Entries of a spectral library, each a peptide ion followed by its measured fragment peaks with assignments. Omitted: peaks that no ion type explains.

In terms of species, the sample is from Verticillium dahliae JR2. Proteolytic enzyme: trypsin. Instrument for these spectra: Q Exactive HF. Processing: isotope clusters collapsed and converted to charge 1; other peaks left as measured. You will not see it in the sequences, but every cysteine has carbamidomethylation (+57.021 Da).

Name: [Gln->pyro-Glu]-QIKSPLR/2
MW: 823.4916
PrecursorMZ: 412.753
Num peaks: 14
70.066 48 immonium P
84.045 154 a_1
84.081 48 immonium K-NH3
86.097 142 immonium L/I
112.088 16 immonium R-NH3
158.092 18 y_1-NH3
175.119 199 y_1
271.177 17 y_2-NH3
288.204 49 y_2
325.224 217 a_3
353.220 10 b_3
385.255 78 y_3
454.274 20 y_4-H2O
472.288 999 y_4
Confidence: strong

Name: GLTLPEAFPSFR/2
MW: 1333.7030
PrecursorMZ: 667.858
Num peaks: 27
102.055 54 immonium E
120.081 84 immonium F
143.118 187 a_2
171.113 182 b_2
175.119 83 y_1
183.149 54 LP-CO internal
187.144 98 LT-CO internal
197.128 33 LT-H2O internal
199.108 70 PE-CO internal
211.145 53 LP internal
215.140 46 LT internal
227.102 90 PE internal
254.150 653 b_3-H2O
272.160 498 b_3
298.140 81 PEA internal
367.233 95 b_4-H2O
445.207 17 PEAF internal
489.245 62 y_4-NH3
506.273 182 y_4
532.285 11 y_9(2+)
653.341 86 y_5
724.377 216 y_6
853.422 72 y_7
932.457 11 y_8-H2O
950.473 999 y_8
1063.557 31 y_9
1164.598 14 y_10
Confidence: very strong

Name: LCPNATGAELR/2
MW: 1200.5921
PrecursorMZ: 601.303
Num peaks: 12
86.097 418 immonium L/I
133.044 33 immonium C(cam)
212.104 186 PN internal
246.127 183 a_2
274.120 262 b_2
283.140 74 PNA internal
288.204 172 y_2
545.302 180 y_5
646.356 65 y_6
717.388 211 y_7
831.430 135 y_8
928.489 999 y_9
Confidence: very strong

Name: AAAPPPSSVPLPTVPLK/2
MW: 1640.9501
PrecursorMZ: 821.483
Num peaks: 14
129.102 80 y_1-H2O
141.103 81 AP-CO internal
143.081 108 b_2
147.113 115 y_1
169.097 142 AP internal
214.118 138 b_3
357.248 999 y_3
565.294 122 PPPSSV internal
654.415 129 y_6
666.401 180 y_13(2+)
864.552 270 y_8
1234.731 187 y_12
1331.796 321 y_13
1428.838 232 y_14
Confidence: very strong

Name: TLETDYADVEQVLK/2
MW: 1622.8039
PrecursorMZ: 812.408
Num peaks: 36
129.103 38 y_1-H2O
130.086 31 y_1-NH3
136.076 108 immonium Y
147.113 54 y_1
187.144 999 a_2
197.128 22 b_2-H2O
203.102 12 ET-CO internal
213.088 50 ET-H2O internal
215.139 358 b_2
231.098 26 ET internal
240.097 11 EQ-H2O internal
243.134 29 LE internal
258.108 29 EQ internal
260.197 57 y_2
326.171 23 b_3-H2O
328.114 34 ETD-H2O internal
339.165 13 VEQ-H2O internal
344.183 94 b_3
346.126 34 ETD internal
350.135 24 DYA internal
357.176 35 VEQ internal
359.265 43 y_3
380.146 11 TDY internal
427.220 12 b_4-H2O
470.299 25 y_4-NH3
472.206 11 DVEQ internal
487.326 59 y_4
560.252 10 b_5
616.366 85 y_5
715.437 76 y_6
830.460 125 y_7
901.501 177 y_8
1064.561 121 y_9
1179.587 88 y_10
1280.638 117 y_11
1409.680 91 y_12
Confidence: very strong